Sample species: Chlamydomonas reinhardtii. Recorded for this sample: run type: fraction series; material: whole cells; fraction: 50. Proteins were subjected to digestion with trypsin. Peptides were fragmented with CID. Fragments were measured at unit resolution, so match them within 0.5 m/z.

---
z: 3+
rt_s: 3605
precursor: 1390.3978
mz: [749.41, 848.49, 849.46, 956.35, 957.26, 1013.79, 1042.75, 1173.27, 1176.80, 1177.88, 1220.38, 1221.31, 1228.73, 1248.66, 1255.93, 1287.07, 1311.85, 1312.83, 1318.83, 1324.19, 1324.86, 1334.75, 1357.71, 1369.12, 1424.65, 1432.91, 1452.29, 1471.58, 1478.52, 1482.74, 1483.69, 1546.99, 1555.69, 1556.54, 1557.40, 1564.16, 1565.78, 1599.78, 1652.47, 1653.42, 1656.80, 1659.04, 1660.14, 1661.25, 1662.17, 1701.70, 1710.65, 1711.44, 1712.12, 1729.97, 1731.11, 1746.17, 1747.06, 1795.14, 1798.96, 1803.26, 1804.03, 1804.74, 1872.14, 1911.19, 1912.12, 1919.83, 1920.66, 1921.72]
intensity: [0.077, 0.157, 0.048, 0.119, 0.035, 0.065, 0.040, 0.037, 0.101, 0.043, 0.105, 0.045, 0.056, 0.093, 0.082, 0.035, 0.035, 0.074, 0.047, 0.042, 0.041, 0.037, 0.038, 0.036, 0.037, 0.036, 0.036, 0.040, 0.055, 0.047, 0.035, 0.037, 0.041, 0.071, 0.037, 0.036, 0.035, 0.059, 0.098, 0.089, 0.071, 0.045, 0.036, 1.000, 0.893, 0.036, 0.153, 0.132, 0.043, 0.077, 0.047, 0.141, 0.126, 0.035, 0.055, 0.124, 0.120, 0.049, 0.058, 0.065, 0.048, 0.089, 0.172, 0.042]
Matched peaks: 1661.25 is y31^2+, 848.49 is b8, 1710.65 is y32^2+, 1746.17 is y33^2+, 1803.26 is y34^2+, 1220.38 is y23^2+, 1176.80 is y22^2+, 1652.47 is y31-18^2+, 1919.83 is b36^2+, 1255.93 is y24^2+, 749.41 is b7, 1729.97 is b16, 1556.54 is y29^2+, 1656.80 is y16, 1599.78 is b29^2+, 1872.14 is y35^2+, 1228.73 is y12, 849.46 is b8 isotope, 1482.74 is y28^2+, 1731.11 is b16 isotope, 1659.04 is b15, 1432.91 is b13, 1369.12 is y26^2+, 1660.14 is b15 isotope
Top candidate: VVIDHNAVPIFVQLLASPNDDVREQ(+0.98)AVWALGNIAGDSPK
Certainty: low
Other contenders: VVIDHNAVPIFVQLLASPN(+0.98)DDVREQAVWALGNIAGDSPK - low
These differ only in where the modification sits.
Organism: Chlamydomonas reinhardtii | Precursor neutral mass: 4168.172 Da